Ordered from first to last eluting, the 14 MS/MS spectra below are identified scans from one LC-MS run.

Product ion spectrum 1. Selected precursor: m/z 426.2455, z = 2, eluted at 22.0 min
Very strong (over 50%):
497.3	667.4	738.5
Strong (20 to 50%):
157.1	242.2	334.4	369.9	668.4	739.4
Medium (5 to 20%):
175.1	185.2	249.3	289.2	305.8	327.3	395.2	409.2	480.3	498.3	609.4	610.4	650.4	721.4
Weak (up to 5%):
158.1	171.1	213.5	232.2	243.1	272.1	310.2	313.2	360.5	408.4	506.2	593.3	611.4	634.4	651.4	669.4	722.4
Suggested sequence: IAGIAHNR
Confidence: near certain, 99%
Residues the ladder does not order: A5-H6
Interpreted peaks: 175.1: y1, 289.2: y2, 497.3: y4, 249.3: y4++, 610.4: y5, 305.8: y5++, 667.4: y6, 334.4: y6++, 738.5: y7, 369.9: y7++, 185.2: b2, 242.2: b3, 272.1: y2-NH3, 409.2: y3-NH3, 480.3: y4-NH3, 593.3: y5-NH3, 650.4: y6-NH3, 721.4: y7-NH3, 327.3: a4, 157.1: y1-H2O or a2, 498.3: y4 iso1, 611.4: y5 iso1, 651.4: y6-NH3 iso1, 668.4: y6 iso1, 722.4: y7-NH3 iso1, 739.4: y7 iso1

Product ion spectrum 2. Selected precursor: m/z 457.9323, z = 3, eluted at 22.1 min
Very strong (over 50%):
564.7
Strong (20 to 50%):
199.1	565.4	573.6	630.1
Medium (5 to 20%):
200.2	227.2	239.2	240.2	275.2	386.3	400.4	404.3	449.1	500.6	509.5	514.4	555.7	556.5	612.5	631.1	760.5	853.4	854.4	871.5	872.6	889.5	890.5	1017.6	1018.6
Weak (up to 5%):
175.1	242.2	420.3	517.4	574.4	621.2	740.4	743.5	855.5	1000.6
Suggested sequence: LIQKEENLEKK
Confidence: near certain, 99%
Residues the ladder does not order: E6-N7
Interpreted peaks: 275.2: y2, 404.3: y3, 517.4: y4, 760.5: y6, 889.5: y7, 1017.6: y8, 509.5: y8++, 573.6: y9++, 630.1: y10++, 227.2: b2, 242.2: b4++, 612.5: b5, 386.3: y3-H2O, 743.5: y6-NH3, 871.5: y7-H2O, 1000.6: y8-NH3, 199.1: a2, 890.5: y7 iso1, 1018.6: y8 iso1

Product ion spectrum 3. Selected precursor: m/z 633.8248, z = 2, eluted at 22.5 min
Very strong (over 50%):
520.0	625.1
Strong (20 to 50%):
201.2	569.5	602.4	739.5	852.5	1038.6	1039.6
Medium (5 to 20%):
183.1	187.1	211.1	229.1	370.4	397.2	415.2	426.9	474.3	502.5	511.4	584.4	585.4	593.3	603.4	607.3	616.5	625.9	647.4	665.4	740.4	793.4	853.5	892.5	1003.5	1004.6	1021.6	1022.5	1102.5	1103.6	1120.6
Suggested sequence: EVGELHQNNVK
Confidence: near certain, 99%
Residues the ladder does not order: G3-E4
Interpreted peaks: 474.3: y4, 602.4: y5, 739.5: y6, 370.4: y6++, 852.5: y7, 426.9: y7++, 1038.6: y9, 520.0: y9++, 569.5: y10++, 229.1: b2, 415.2: b4, 665.4: b6, 793.4: b7, 1021.6: b9, 1120.6: b10, 584.4: y5-H2O, 585.4: y5-NH3, 211.1: b2-H2O, 397.2: b4-H2O, 647.4: b6-H2O, 1003.5: b9-H2O, 1102.5: b10-H2O, 201.2: a2, 625.1: precursor-H2O++, 603.4: y5 iso1, 740.4: y6 iso1, 853.5: y7 iso1, 1004.6: b9-H2O iso1, 1022.5: b9 iso1, 1039.6: y9 iso1

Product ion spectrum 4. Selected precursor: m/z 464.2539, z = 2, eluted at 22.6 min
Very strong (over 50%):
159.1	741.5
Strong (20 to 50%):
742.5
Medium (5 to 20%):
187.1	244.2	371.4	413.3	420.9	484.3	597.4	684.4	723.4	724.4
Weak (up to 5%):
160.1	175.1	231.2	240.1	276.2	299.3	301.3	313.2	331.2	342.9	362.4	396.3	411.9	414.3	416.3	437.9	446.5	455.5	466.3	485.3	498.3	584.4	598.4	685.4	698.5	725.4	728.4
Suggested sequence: SVGSLAHTR
Confidence: near certain, 99%
Residues the ladder does not order: none
Interpreted peaks: 175.1: y1, 276.2: y2, 413.3: y3, 484.3: y4, 597.4: y5, 299.3: y5++, 684.4: y6, 342.9: y6++, 741.5: y7, 371.4: y7++, 420.9: y8++, 187.1: b2, 244.2: b3, 331.2: b4, 466.3: y4-H2O, 723.4: y7-H2O, 724.4: y7-NH3, 313.2: b4-H2O, 159.1: a2, 414.3: y3 iso1, 485.3: y4 iso1, 598.4: y5 iso1, 685.4: y6 iso1, 725.4: y7-NH3 iso1, 742.5: y7 iso1

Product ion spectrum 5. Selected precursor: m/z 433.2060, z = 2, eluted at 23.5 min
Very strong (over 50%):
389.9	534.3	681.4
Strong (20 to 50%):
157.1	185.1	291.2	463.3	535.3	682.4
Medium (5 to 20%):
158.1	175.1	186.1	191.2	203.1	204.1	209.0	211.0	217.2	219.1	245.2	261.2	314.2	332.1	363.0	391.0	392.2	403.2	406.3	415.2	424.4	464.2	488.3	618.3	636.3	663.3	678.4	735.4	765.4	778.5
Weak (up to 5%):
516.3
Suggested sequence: SPFAGDSGK
Confidence: near certain, 99%
Residues the ladder does not order: S7-K9
Interpreted peaks: 291.2: y3, 406.3: y4, 463.3: y5, 534.3: y6, 681.4: y7, 778.5: y8, 389.9: y8++, 185.1: b2, 332.1: b3, 403.2: b4, 516.3: y6-H2O, 663.3: y7-H2O, 314.2: b3-H2O, 157.1: a2, 424.4: precursor-H2O++, 464.2: y5 iso1, 535.3: y6 iso1, 682.4: y7 iso1

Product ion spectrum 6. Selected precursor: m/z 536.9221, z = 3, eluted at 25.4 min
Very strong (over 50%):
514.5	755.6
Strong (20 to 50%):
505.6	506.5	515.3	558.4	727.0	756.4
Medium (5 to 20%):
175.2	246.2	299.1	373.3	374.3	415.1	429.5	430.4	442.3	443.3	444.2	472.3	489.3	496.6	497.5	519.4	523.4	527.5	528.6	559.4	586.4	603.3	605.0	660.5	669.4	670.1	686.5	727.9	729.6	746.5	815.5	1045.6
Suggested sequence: VGDEYDDEKGAAAIR
Confidence: near certain, 99%
Residues the ladder does not order: D3-E4, G10-I14
Interpreted peaks: 175.2: y1, 558.4: y6, 686.5: y7, 815.5: y8, 1045.6: y10, 523.4: y10++, 605.0: y11++, 727.0: y13++, 755.6: y14++, 514.5: y10-H2O++, 660.5: y12-H2O++, 746.5: y14-H2O++, 373.3: a4, 559.4: y6 iso1

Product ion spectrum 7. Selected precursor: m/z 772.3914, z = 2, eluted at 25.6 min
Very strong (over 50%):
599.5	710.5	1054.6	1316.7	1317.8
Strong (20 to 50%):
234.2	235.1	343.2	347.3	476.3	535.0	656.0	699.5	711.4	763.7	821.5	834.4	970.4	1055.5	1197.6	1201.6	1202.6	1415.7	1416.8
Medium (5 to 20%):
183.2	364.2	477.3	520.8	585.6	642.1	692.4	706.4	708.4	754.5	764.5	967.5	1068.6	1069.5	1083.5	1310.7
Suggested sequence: KVDFSEQPHELSK
Confidence: near certain, 99%
Residues the ladder does not order: P8-H9, S12-K13
Interpreted peaks: 234.2: y2, 347.3: y3, 476.3: y4, 710.5: y6, 967.5: y8, 1054.6: y9, 1201.6: y10, 1316.7: y11, 1415.7: y12, 708.4: y12++, 343.2: b3, 706.4: b6, 834.4: b7, 1068.6: b9, 535.0: b9++, 1197.6: b10, 599.5: b10++, 1310.7: b11, 656.0: b11++, 692.4: y6-H2O, 821.5: y7-NH3, 699.5: b12++ or y12-H2O++, 763.7: precursor-H2O++, 711.4: y6 iso1, 1055.5: y9 iso1, 1202.6: y10 iso1, 1317.8: y11 iso1, 1416.8: y12 iso1

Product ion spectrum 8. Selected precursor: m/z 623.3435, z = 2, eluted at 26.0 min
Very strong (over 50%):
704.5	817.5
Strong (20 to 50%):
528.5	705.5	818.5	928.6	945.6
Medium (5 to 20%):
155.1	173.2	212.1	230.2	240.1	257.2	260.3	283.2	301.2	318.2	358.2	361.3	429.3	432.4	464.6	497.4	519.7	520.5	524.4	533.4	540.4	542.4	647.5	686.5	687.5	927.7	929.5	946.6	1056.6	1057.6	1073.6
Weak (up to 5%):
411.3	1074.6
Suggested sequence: ATQQLGNTATLK
Confidence: near certain, 99%
Residues the ladder does not order: A1-T2, L11-K12
Interpreted peaks: 260.3: y2, 361.3: y3, 432.4: y4, 533.4: y5, 647.5: y6, 704.5: y7, 817.5: y8, 945.6: y9, 1073.6: y10, 173.2: b2, 301.2: b3, 429.3: b4, 542.4: b5, 686.5: y7-H2O, 687.5: y7-NH3, 927.7: y9-H2O, 928.6: y9-NH3, 1056.6: y10-NH3, 528.5: y10-H2O++, 155.1: b2-H2O, 283.2: b3-H2O, 411.3: b4-H2O, 524.4: b5-H2O, 705.5: y7 iso1, 818.5: y8 iso1, 929.5: y9-NH3 iso1, 946.6: y9 iso1, 1057.6: y10-NH3 iso1, 1074.6: y10 iso1

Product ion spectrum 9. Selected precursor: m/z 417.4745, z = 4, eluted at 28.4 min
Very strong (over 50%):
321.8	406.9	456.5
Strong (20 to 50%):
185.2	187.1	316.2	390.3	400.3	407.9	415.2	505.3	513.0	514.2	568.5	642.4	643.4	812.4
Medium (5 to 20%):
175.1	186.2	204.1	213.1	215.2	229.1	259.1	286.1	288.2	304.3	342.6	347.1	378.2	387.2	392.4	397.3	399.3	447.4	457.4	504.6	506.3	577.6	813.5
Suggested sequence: VGEEVEIVGIHDSRK
Confidence: near certain, 99%
Residues the ladder does not order: V1-E3, G9-I10, S13-K15
Interpreted peaks: 390.3: y3, 505.3: y4, 642.4: y5, 321.8: y5++, 812.4: y7, 406.9: y7++, 456.5: y8++, 513.0: y9++, 577.6: y10++, 286.1: b3, 415.2: b4, 568.5: y10-H2O++, 387.2: a4, 506.3: y4 iso1, 813.5: y7 iso1

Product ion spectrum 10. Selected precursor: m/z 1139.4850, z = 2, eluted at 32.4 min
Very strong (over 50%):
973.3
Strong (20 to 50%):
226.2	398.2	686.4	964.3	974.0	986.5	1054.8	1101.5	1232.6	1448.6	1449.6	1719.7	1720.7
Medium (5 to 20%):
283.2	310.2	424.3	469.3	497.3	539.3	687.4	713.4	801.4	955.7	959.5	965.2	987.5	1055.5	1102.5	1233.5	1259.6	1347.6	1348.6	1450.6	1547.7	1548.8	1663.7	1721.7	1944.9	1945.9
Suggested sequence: VAYPQGDVTDMDGQDFDNYK
Confidence: near certain, 99%
Residues the ladder does not order: V1-A2, P4-Q5, G6-D7, G13-Q14, Y19-K20
Interpreted peaks: 310.2: y2, 424.3: y3, 539.3: y4, 686.4: y5, 801.4: y6, 986.5: y8, 1101.5: y9, 1232.6: y10, 1347.6: y11, 1448.6: y12, 1547.7: y13, 1719.7: y15, 1944.9: y17, 973.3: y17++, 1054.8: y18++, 713.4: b7-H2O, 687.4: y5 iso1, 987.5: y8 iso1, 1102.5: y9 iso1, 1233.5: y10 iso1, 1348.6: y11 iso1, 1449.6: y12 iso1, 1548.8: y13 iso1, 1720.7: y15 iso1, 1945.9: y17 iso1

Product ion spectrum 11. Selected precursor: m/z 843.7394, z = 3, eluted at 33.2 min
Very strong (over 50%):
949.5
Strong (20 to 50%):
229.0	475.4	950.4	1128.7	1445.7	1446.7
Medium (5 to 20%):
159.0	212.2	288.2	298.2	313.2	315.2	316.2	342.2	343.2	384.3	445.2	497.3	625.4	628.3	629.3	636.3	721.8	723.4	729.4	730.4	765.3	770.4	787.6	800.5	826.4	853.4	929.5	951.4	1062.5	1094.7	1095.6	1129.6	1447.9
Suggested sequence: NNIEEGIWKPNTAIPSESEMNR
Confidence: very likely, 90%
Residues the ladder does not order: E4-G6, P10-A13, P15-S16, S18-R22
Interpreted peaks: 636.3: y5, 765.3: y6, 949.5: y8, 475.4: y8++, 1062.5: y9, 1445.7: y13, 723.4: y13++, 787.6: y14++, 625.4: y16+++, 1094.7: y19++, 229.0: b2, 342.2: b3, 770.4: b7, 159.0: immonium W, 950.4: y8 iso1, 1446.7: y13 iso1

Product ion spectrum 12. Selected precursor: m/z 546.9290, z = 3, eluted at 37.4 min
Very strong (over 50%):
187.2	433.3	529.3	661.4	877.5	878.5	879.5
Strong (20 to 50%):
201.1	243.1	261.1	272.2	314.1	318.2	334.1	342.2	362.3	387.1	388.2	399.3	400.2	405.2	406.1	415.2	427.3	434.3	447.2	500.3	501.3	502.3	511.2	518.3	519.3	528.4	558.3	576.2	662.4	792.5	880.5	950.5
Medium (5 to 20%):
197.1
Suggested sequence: MEDSLLASMDIATNK
Confidence: near certain, 99%
Residues the ladder does not order: M1-L5, D10-I11, T13-K15
Interpreted peaks: 362.3: y3, 433.3: y4, 661.4: y6, 792.5: y7, 879.5: y8, 950.5: y9, 576.2: b5, 558.3: b5-H2O, 243.1: b2-H2O or y2-H2O, 261.1: b2 or y2, 415.2: b8-H2O++ or y4-H2O, 434.3: y4 iso1, 662.4: y6 iso1, 880.5: y8 iso1

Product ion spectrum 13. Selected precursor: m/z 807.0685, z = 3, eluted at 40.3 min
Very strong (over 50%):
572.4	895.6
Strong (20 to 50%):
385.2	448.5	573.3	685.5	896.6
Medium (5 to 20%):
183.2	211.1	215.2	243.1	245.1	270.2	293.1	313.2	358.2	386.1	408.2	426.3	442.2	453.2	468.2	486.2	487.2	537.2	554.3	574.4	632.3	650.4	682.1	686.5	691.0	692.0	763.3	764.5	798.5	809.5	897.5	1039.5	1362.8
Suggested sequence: ELLDEYEFPGDDTPIIPGSALK
Confidence: very likely, 90%
Residues the ladder does not order: E1-L2, L3-Y6, P9-T13, P17-K22
Interpreted peaks: 572.4: y6, 685.5: y7, 798.5: y8, 895.6: y9, 448.5: y9++, 691.0: y14++, 764.5: y15++, 243.1: b2, 763.3: b6, 1039.5: b8, 313.2: y3-H2O, 554.3: y6-H2O, 1362.8: y14-H2O, 682.1: y14-H2O++, 453.2: b4-H2O, 215.2: a2, 573.3: y6 iso1, 686.5: y7 iso1, 896.6: y9 iso1

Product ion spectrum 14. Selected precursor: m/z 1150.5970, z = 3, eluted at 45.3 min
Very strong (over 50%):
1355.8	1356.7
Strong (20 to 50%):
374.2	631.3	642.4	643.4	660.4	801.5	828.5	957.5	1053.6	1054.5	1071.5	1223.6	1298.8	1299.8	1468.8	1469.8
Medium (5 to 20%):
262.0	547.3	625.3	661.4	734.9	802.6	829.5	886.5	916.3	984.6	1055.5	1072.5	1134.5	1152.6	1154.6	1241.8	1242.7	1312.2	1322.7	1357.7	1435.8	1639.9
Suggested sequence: M(+15.99)NPSTLPAPPLAEVYDVAVIGGGINGVGIAADAAGR
Confidence: very likely, 90%
Residues the ladder does not order: M1-N2, P3-T5, P7-A8, P9-V19, G23-I24, G26-V27, G28-I29, A30-D32, A33-R36
Interpreted peaks: 374.2: y4, 631.3: y7, 801.5: y9, 957.5: y11, 1071.5: y12, 1241.8: y14, 1298.8: y15, 1355.8: y16, 1468.8: y17, 734.9: y17++, 1312.2: y28++, 262.0: b2, 547.3: b5, 660.4: b6, 828.5: b8, 1053.6: y12-H2O, 1223.6: y14-H2O, 642.4: b6-H2O, 661.4: b6 iso1, 802.6: y9 iso1, 829.5: b8 iso1, 1054.5: y12-H2O iso1, 1072.5: y12 iso1, 1242.7: y14 iso1, 1299.8: y15 iso1, 1356.7: y16 iso1, 1469.8: y17 iso1

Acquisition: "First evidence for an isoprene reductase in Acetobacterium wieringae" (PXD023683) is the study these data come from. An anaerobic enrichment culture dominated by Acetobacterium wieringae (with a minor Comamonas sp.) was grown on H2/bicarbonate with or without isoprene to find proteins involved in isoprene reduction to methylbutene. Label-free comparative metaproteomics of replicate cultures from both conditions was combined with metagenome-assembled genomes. Experimental condition: organism: enrichment culture (Acetobacterium wieringae and Comamonas sp.); material: cells; medium: H2/bicarbonate minimal medium; treatment: no isoprene; time: 10 days. The peptides come from proteins digested with trypsin. Acquisition: HCD on Orbitrap Fusion Lumos. MS2 resolution: low (0.5 m/z tolerance).